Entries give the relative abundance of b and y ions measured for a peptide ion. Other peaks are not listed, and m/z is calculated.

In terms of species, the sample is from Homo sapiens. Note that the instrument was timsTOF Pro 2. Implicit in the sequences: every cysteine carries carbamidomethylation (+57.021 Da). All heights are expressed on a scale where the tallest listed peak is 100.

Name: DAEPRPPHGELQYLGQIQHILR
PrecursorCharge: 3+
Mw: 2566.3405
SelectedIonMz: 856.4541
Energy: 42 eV
Mz: [664.323, 569.268, 1015.508, 666.405, 951.479, 382.190, 316.114, 830.908, 1084.038, 964.569, 288.203, 450.720, 539.330, 745.855, 479.230, 543.752, 538.346, 834.465, 894.937, 900.432, 902.995, 1126.624, 600.294, 907.547, 802.397, 620.862, 1240.716, 1086.496, 401.287, 1077.653, 779.489, 1140.580, 1490.702]
relInt: [100, 58, 55, 50, 50, 45, 43, 43, 43, 43, 42, 42, 39, 38, 37, 36, 35, 34, 33, 32, 32, 32, 31, 29, 28, 23, 22, 21, 18, 16, 15, 9, 4]
ion: ["b12^2", "b5", "b18^2", "y5", "b17^2", "b7^2", "b3", "b15^2", "b19^2", "y8", "y2", "b8^2", "y9^2", "b13^2", "b9^2", "b10^2", "y4", "y14^2", "b16^2", "b8", "y15^2", "y19^2", "b11^2", "y7", "b14^2", "y10^2", "y10", "b10", "y3", "y9", "y6", "b20^2", "b13"]

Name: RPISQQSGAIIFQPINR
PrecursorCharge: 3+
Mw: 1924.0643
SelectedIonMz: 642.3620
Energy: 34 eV
Mz: [499.299, 627.357, 774.426, 463.246, 355.701, 925.485, 1000.594, 887.510, 402.246, 1038.569, 582.336, 710.394, 854.448, 797.426, 1151.653]
relInt: [100, 92, 83, 68, 66, 62, 45, 40, 35, 33, 30, 22, 21, 17, 15]
ion: ["y4", "y5", "y6", "b9^2", "b6^2", "b9", "y8", "y7", "y3", "b10", "b5", "b6", "b8", "b7", "b11"]

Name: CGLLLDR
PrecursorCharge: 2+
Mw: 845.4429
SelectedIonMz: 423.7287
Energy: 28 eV
Mz: [331.143, 403.230, 290.146, 686.420, 516.314]
relInt: [100, 72, 60, 49, 46]
ion: ["b3", "y3", "y2", "y6", "y4"]

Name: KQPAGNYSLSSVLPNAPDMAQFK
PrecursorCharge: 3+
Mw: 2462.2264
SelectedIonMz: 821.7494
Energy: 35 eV
Mz: [673.359, 559.769, 480.251, 624.317, 836.397, 616.817, 596.315, 1118.530, 523.767, 959.495, 493.277, 1232.627, 907.434, 1021.504, 616.311, 846.410, 1231.614, 1133.559, 814.426, 1021.477, 1345.711, 1417.714]
relInt: [100, 98, 68, 59, 52, 44, 40, 40, 39, 34, 34, 34, 33, 31, 30, 30, 30, 29, 20, 17, 4, 4]
ion: ["b13^2", "y10^2", "b9^2", "y5", "y7", "b12^2", "b6", "y10", "b10^2", "b9", "y4", "b12", "y8", "b20^2", "y11^2", "b8", "y11", "b11", "b16^2", "y9", "b13", "y13"]

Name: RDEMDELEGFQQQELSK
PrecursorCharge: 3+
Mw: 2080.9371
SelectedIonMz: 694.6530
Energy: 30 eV
Mz: [776.288, 509.711, 538.222, 860.447, 1018.415, 347.229, 430.727, 647.245, 803.844, 611.756, 732.389, 476.271, 388.648, 366.698, 532.772, 504.261, 889.372, 653.836, 868.365, 1193.580, 1007.516, 1064.537, 532.218, 1306.664, 1075.436, 1350.563, 604.330, 1222.505]
relInt: [100, 68, 50, 40, 38, 36, 35, 33, 33, 30, 30, 28, 27, 27, 25, 23, 22, 22, 22, 22, 20, 19, 18, 15, 13, 11, 10, 9]
ion: ["b6", "b8^2", "b9^2", "y7", "b8", "y3", "y7^2", "b5", "b13^2", "b10^2", "y6", "y4", "b6^2", "y6^2", "y9^2", "y8^2", "b7", "y11^2", "b14^2", "y10", "y8", "y9", "b4", "y11", "b9", "b11", "y5", "b10"]